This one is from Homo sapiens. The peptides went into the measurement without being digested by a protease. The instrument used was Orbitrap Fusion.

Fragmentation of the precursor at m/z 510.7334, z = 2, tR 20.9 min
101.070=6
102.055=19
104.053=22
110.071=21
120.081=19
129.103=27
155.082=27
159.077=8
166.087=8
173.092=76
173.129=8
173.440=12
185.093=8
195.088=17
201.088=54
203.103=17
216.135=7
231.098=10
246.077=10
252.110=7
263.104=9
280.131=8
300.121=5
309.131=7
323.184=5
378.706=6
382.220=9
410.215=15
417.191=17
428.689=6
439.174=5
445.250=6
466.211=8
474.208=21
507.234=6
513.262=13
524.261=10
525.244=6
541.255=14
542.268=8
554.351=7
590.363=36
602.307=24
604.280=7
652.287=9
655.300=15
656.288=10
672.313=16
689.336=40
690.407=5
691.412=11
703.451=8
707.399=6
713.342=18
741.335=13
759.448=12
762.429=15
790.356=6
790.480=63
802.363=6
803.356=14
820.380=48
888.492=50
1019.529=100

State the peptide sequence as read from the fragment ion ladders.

Precursor m/z = 510.7334, charge = 2+, neutral mass = 1019.452 Da.

We read the y series from the C-terminus, starting from water plus a proton (19.018):
y1 166.087: +147.069 = F
y2 280.131: +114.044 = N
y3 417.191: +137.060 = H
y4 474.208: +57.017 = G
y5 602.307: +128.099 = K
y6 689.336: +87.029 = S
y7 820.380: +131.044 = M
Between the last y ion and the whole peptide (MH+): 200.08 = a gap, perhaps A + E, or C + P

b series from the N-terminal end, starting value H+ (1.007):
b2 201.088: +200.081 = a gap, perhaps A + E, or C + P
b ion 604.280: +403.192 = a stretch of undetermined residues
b ion 741.335: +137.055 = H
Going from the last b ion to the whole peptide (MH+ minus water): 261.11 = a gap, perhaps F + N

Sequence with mass gaps: {200.081}MSKGHNF.

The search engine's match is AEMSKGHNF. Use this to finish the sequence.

200.081 = AE (calculated 200.080)
The whole peptide comes to 1019.449 Da, against 1019.452 measured.

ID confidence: near certain, 99%
Identified fragments:
y1	166.087
y2	280.131
y3	417.191
y4	474.208
y5	602.307
y6	689.336
y7	820.380
b2	201.088
b6	604.280
b7	741.335
y2-NH3	263.104
y6-NH3	672.313
y7-H2O	802.363
y7-NH3	803.356
y8-H2O++	466.211
a2	173.092
a7	713.342
int(GHN)	309.131
int(KGH)	323.184
int(SKGH)	410.215
immonium E	102.055
immonium M	104.053
immonium H	110.071
immonium F	120.081